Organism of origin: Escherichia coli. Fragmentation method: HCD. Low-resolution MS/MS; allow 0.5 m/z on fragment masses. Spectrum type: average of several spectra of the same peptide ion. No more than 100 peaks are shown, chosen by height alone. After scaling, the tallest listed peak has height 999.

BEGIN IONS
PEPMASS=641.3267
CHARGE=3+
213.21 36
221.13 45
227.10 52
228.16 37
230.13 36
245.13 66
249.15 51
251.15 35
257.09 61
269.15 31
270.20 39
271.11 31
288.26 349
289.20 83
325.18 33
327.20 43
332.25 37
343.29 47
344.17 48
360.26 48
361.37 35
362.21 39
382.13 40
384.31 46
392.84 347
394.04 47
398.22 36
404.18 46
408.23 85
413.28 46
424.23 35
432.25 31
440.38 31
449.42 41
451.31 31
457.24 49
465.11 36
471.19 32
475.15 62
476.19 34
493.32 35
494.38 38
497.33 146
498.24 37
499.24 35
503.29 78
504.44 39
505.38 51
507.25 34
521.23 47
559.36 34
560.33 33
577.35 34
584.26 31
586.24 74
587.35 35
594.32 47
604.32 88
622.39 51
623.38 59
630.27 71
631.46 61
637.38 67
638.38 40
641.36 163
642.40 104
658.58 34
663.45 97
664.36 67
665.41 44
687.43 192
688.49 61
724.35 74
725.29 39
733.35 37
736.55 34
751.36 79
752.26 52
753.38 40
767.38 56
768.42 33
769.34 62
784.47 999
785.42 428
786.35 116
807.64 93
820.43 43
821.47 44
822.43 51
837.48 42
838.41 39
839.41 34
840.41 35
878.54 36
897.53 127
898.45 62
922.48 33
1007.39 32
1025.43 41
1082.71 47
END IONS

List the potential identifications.
EDYLTFAGQLPGNLDIR, very high, 99%

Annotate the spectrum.
y2 +IR at 288.26, y6 at 687.43, y7 +P at 784.47, y7^2+ at 392.84, y10 +GQL at 1082.71, b2 +ED at 245.13, b3 +Y at 408.23, b4 +L at 521.23, b5 +T at 622.39, b6 +F at 769.34, b7 +A at 840.41, b2-H2O at 227.10, b4-H2O at 503.29, b5-H2O at 604.32, b7-H2O at 822.43, y8 or b8 at 897.53, y6 isotope at 688.49, y7 isotope at 785.42

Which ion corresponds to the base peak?
The peak at m/z 784.47 is assigned to y7, which represents the last 7 residues (PGNLDIR), charge 1+.

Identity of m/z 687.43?
What appears at m/z 687.43 is y6, namely the last 6 residues (GNLDIR), charge 1+.